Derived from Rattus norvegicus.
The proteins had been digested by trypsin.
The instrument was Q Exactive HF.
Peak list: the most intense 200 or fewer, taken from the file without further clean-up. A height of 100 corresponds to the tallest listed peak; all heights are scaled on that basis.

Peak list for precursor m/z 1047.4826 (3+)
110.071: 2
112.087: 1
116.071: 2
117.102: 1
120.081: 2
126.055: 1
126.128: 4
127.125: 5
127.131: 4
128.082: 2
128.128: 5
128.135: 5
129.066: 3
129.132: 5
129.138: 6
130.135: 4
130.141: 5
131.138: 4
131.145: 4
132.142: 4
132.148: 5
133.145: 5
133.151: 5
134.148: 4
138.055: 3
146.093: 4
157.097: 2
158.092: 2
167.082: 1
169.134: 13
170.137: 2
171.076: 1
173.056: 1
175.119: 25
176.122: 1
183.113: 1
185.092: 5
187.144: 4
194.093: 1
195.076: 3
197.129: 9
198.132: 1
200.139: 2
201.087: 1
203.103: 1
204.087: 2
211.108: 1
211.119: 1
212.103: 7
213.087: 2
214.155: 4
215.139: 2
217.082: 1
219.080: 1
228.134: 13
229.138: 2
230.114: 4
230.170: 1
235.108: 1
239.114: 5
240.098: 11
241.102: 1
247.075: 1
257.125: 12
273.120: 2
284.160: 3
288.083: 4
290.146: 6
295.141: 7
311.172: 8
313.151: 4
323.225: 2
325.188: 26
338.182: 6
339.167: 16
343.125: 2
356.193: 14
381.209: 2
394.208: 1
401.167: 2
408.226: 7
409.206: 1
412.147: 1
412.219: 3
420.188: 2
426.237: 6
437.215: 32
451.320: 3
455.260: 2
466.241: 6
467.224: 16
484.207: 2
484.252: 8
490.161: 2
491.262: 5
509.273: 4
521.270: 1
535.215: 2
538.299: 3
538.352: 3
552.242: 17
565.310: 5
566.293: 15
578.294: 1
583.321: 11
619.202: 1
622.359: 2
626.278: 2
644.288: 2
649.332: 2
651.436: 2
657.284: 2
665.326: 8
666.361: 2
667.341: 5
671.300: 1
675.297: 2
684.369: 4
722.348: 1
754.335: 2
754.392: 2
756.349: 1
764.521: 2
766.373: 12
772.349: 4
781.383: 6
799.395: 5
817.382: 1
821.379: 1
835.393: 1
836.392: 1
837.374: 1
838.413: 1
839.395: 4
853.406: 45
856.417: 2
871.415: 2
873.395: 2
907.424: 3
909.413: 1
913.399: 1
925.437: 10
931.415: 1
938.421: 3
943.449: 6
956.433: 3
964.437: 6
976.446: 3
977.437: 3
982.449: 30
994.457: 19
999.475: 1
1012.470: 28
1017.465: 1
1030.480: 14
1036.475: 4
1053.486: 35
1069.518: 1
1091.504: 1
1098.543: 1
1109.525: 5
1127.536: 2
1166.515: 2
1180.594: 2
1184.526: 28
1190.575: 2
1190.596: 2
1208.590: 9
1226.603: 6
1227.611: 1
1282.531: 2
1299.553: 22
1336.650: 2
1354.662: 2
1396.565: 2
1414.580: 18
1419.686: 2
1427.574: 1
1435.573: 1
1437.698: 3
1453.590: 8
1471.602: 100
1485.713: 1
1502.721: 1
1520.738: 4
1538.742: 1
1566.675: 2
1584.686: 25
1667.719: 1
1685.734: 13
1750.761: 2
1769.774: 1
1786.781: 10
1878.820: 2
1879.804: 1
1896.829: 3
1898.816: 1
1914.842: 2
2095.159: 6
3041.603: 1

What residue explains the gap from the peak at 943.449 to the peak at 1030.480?
That is a gap of 87.031, so it matches serine (S) (residue mass 87.032).

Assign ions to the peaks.
175.119	y1 +R
290.146	y2 +D
437.215	y3 +F
552.242	y4 +D
665.326	y5 +L
766.373	y6 +T
853.406	y7 +S
982.449	y8 +E
1053.486	y9 +A
1184.526	y10 +M
1299.553	y11 +D
1414.580	y12 +D
1471.602	y13 +G
1584.686	y14 +I
1685.734	y15 +T
1786.781	y16 +T
1914.842	y17 +Q
257.125	b2 +QQ
356.193	b3 +V
484.252	b4 +Q
583.321	b5 +V
684.369	b6 +T
799.395	b7 +D
856.417	b8 +G
943.449	b9 +S
1030.480	b10 +S
1127.536	b11 +P
1226.603	b12 +V
1354.662	b13 +Q
158.092	y1-NH3
273.120	y2-NH3
420.188	y3-NH3
535.215	y4-NH3
835.393	y7-H2O
964.437	y8-H2O
1166.515	y10-H2O
1282.531	y11-NH3
1396.565	y12-H2O
1453.590	y13-H2O
1566.675	y14-H2O
1667.719	y15-H2O
1896.829	y17-H2O
239.114	b2-H2O
240.098	b2-NH3
338.182	b3-H2O
339.167	b3-NH3
466.241	b4-H2O
467.224	b4-NH3
565.310	b5-H2O
566.293	b5-NH3
666.361	b6-H2O
667.341	b6-NH3
781.383	b7-H2O
838.413	b8-H2O
839.395	b8-NH3
925.437	b9-H2O
1012.470	b10-H2O
1109.525	b11-H2O
1208.590	b12-H2O
1336.650	b13-H2O
1437.698	b14-H2O
1538.742	b15-H2O
157.097	internal SP-CO
167.082	internal SP-H2O
169.134	internal PV-CO
173.056	internal DG
185.092	internal SP
187.144	internal TI-CO
197.129	internal PV
200.139	internal QV-CO
201.087	internal AE
203.103	internal TT
212.103	internal QT-H2O
215.139	internal TI
217.082	internal TD
219.080	internal DM-CO
228.134	internal QV
230.114	internal QT
247.075	internal DM
284.160	internal SPV
288.083	internal GDD
325.188	internal PVQ
401.167	internal IGDD
412.219	internal SPVQ
426.237	internal PVQT
455.260	internal QVQV
112.087	immonium R-NH3
120.081	immonium F
126.128	tag reporter
127.125	tag reporter
127.131	tag reporter
128.128	tag reporter
128.135	tag reporter
129.132	tag reporter
129.138	tag reporter
130.135	tag reporter
130.141	tag reporter
131.138	tag reporter
131.145	tag reporter
132.142	tag reporter
132.148	tag reporter
133.145	tag reporter
133.151	tag reporter
134.148	tag reporter
170.137	internal PV-CO iso1
176.122	y1 iso1
198.132	internal PV iso1
229.138	internal QV iso1
241.102	b2-NH3 iso1
1227.611	b12 iso1

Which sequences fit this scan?
QQVQVTDGSSPVQTTIGDDMAESTLDFDR - almost certain

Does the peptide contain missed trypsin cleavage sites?
None were missed.

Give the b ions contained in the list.
b2, b3, b4, b5, b6, b7, b8, b9, b10, b11, b12 and b13.

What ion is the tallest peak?
Ion: y13. m/z: 1471.602. Corresponds to the last 13 residues (GDDMAESTLDFDR), charge 1+.

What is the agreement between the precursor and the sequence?
From the calculated m/z, 1047.4823, an error of +0.3 ppm follows.